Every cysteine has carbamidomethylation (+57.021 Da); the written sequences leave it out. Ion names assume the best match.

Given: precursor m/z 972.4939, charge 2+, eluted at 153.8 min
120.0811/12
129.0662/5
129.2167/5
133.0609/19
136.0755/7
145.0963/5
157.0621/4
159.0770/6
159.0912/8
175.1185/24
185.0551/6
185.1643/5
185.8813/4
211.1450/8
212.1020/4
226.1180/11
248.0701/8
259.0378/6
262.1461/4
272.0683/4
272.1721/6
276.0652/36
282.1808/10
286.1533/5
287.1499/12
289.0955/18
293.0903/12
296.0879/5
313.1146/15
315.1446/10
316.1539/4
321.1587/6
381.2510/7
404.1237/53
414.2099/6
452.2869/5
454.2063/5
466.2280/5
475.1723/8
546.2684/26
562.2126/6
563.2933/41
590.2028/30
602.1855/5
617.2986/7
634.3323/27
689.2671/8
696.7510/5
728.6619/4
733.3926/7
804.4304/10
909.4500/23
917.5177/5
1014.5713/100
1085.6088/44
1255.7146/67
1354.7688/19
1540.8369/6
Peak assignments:
m/z 175.1185: y1
m/z 563.2933: y4
m/z 634.3323: y5
m/z 733.3926: y6
m/z 804.4304: y7
m/z 917.5177: y8
m/z 1014.5713: y9
m/z 1085.6088: y10
m/z 1255.7146: y12
m/z 1354.7688: y13
m/z 1540.8369: y14
m/z 276.0652: b2
m/z 404.1237: b3
m/z 590.2028: b4
m/z 689.2671: b5
m/z 321.1587: y2-NH3
m/z 546.2684: y4-NH3
m/z 617.2986: y5-NH3
m/z 248.0701: a2
m/z 211.1450: int. PL
m/z 226.1180: int. PQ
m/z 282.1808: int. LAP
m/z 286.1533: int. WV
m/z 287.1499: int. QW-CO
m/z 289.0955: int. CQ
m/z 315.1446: int. QW
m/z 381.2510: int. PLAV
m/z 414.2099: int. QWV
m/z 452.2869: int. PLAVA
m/z 475.1723: int. CQW
m/z 136.0755: imm. Y
m/z 159.0912: imm. W
Possible sequences:
- DCQWVGLAPLAVAPQYR (99%)
Formula: C88H134N24O24S | Calculated monoisotopic mass: 1942.9724 Da | Matched intensity: 78% | Bond coverage: 12 of 16 | Taxon: Proteus mirabilis | Observed mass: 1942.973 Da | Residues the ladder does not order: D1-C2, G6-L7, P14-Y16

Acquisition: Species listed for the study: Candida albicans and Proteus mirabilis HI4320. Sample conditions: strain: HI4320; medium: KBM cell culture medium; treatment: none (unconditioned medium); time: 5 h. The peptides result from digestion with trypsin. Spectrometer: Q Exactive HF.